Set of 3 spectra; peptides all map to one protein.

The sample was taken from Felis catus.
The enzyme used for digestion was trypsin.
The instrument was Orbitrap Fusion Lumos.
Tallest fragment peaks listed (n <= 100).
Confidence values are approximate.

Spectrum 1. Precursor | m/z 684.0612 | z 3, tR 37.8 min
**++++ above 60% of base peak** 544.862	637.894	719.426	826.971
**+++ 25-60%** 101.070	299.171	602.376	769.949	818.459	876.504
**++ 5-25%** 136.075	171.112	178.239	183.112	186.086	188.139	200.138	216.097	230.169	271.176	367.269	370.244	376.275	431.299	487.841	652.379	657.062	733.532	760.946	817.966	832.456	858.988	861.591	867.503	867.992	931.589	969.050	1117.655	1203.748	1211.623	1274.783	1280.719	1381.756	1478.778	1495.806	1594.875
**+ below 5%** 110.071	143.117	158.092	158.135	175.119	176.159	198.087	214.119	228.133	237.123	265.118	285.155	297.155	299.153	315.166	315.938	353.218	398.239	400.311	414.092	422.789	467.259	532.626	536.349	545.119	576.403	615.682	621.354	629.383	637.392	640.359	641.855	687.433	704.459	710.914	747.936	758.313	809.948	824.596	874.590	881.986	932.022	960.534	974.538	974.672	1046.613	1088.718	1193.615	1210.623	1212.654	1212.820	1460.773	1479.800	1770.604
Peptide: LGQVNTYADNLQK(tmt)K(tmt)
Conf.: secure
Marked peaks:
y10^2 826.97
y8^2 719.43
y7^2 637.89
y5^2 544.86
y9^2 769.95
b3 299.17
y6^2 602.38
Q immonium 101.07
y10-17^2 818.46
y11^2 876.50
cleaved tag 230.17
y1 376.28
y10-18^2 817.97
y11-17^2 867.99
GQ internal 186.09
y3^2 431.30
y3 861.59
y4^2 487.84
b2 171.11
y7 1274.78
y2 733.53
y2^2 367.27
Y immonium 136.08
QV-28 internal 200.14
y11-18^2 867.50
y6 1203.75
y9-18^2 760.95
a4 370.24
NT internal 216.10
y13^2 969.05
a3 271.18
y5-17^2 536.35
y12-17^2 932.02
GQV internal 285.16
NT-18 internal 198.09
y13-17^2 960.53
VN internal 214.12
b4 398.24
y4 974.67
y5 1088.72
VNT internal 315.17
TY internal 265.12
y8-17^2 710.91
y7-17^2 629.38
QV internal 228.13
TY-28 internal 237.12
GQ-28 internal 158.09
VNT-18 internal 297.16
y3-17^2 422.79
a2 143.12

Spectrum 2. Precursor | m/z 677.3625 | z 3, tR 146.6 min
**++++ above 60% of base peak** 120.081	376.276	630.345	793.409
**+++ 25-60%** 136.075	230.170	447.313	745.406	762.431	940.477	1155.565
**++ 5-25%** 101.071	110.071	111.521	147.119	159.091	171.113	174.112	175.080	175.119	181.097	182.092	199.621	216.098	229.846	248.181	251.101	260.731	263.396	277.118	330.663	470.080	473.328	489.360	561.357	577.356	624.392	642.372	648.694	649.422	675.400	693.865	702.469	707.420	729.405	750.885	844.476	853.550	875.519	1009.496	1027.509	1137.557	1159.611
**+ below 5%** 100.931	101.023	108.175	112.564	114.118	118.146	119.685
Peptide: (tmt)-VWDYFSQLSNNAK(tmt)
Conf.: secure
Marked peaks:
b4 793.41
F immonium 120.08
y1 376.28
b3 630.35
y5 762.43
cleaved tag 230.17
b5 940.48
y2 447.31
Y immonium 136.08
b7 1155.57
y5-17 745.41
y3 561.36
b6-18 1009.50
y4 675.40
b7-18 1137.56
SQ internal 216.10
b6 1027.51
y6 875.52
Q immonium 101.07
W immonium 159.09

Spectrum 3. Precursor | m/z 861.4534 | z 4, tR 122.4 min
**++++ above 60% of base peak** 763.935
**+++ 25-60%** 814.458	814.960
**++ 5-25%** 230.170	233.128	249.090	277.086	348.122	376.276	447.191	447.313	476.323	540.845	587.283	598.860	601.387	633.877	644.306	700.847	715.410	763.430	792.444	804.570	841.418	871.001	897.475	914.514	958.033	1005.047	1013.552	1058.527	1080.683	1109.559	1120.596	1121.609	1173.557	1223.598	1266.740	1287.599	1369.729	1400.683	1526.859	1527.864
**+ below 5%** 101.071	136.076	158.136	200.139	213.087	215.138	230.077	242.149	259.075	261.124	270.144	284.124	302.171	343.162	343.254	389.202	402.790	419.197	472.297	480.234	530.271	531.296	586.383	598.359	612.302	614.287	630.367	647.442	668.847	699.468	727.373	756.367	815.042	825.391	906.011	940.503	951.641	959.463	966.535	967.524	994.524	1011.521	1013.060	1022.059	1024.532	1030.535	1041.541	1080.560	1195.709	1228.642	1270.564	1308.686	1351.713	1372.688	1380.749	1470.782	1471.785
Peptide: M(ox)EAVLRENVDNLQSSLTPYADEFK(tmt)AK(tmt)
Conf.: secure
Marked peaks:
y9^2 763.94
y10^2 M+1 814.96
y10^2 814.46
y5^2 540.85
y13^2 958.03
y7^2 633.88
b3 348.12
cleaved tag 230.17
y1 376.28
b10 1173.56
y11^2 871.00
y9 M+1 1527.86
b2 277.09
b11 1287.60
y12^2 914.51
y8^2 715.41
y9 1526.86
b11^2 644.31
y2 447.31
b4 447.19
b11-64 1223.60
y14-17^2 1013.55
b12 1400.68
y3 804.57
b10^2 587.28
y7 1266.74
b10-64 1109.56
b12^2 700.85
a2 249.09
PY-28 internal 233.13
y4^2 476.32
y6^2 M+1 598.86
b9 1058.53
y5 1080.68
DN internal 230.08
b8 959.46
y14-18^2 1013.06
y6^2 598.36
b2-18 259.08
Y immonium 136.08
a9 1030.54
SSLT internal 389.20
b8^2 480.23
b3-64 284.12
PY internal 261.12
ENV internal 343.16
Q immonium 101.07
y4 951.64
a12 1372.69
LQ internal 242.15
SLT internal 302.17
y6 1195.71
LT internal 215.14
y14^2 1022.06
a4 419.20
b13-17^2 756.37
b2-64 213.09
y12-17^2 906.01
b11-17 1270.56
y3^2 402.79

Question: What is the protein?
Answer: Apolipoprotein A-IV (APOA4, M3W955).

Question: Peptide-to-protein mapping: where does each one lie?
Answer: VWDYFSQLSNNAK (31-43), LGQVNTYADNLQKK (66-79), MEAVLRENVDNLQSSLTPYADEFKAK (164-189).

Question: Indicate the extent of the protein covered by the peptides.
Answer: 53 of 382 residues; coverage 14%.